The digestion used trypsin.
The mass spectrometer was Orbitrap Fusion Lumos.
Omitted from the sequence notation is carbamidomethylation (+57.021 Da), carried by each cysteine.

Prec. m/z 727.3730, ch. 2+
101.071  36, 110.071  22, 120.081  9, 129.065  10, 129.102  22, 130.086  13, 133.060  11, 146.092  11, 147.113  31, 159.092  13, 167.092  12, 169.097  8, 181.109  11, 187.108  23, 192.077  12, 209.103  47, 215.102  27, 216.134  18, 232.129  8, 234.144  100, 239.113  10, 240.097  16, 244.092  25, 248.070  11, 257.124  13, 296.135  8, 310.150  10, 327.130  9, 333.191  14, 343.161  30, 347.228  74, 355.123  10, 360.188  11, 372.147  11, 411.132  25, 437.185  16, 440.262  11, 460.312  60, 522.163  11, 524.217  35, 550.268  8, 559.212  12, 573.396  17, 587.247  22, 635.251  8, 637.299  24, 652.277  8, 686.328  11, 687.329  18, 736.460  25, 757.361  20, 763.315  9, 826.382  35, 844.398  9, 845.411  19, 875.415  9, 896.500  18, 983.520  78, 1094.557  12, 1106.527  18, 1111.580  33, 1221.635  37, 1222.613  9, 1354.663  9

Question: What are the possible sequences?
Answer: VDQQSCYIIISK - confident

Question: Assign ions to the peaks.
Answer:
101.071,immonium Q
129.102,y1-H2O+
130.086,y1-NH3+
147.113,y1+
187.108,a2+
215.102,b2+
216.134,y2-H2O+
234.144,y2+
244.092,DQ internal
248.070,SC internal
257.124,QQ internal
343.161,b3+
347.228,y3+
411.132,SCY internal
437.185,CYI internal
460.312,y4+
524.217,SCYI internal
550.268,CYII internal
573.396,y5+
736.460,y6+
983.520,y8+
1094.557,y9-NH3+
1111.580,y9+
1221.635,y10-H2O+
1222.613,y10-NH3+
1354.663,y11+

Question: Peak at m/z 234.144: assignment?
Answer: Assignment for m/z 234.144: y2+, i.e. the last 2 residues (SK), charge 1+.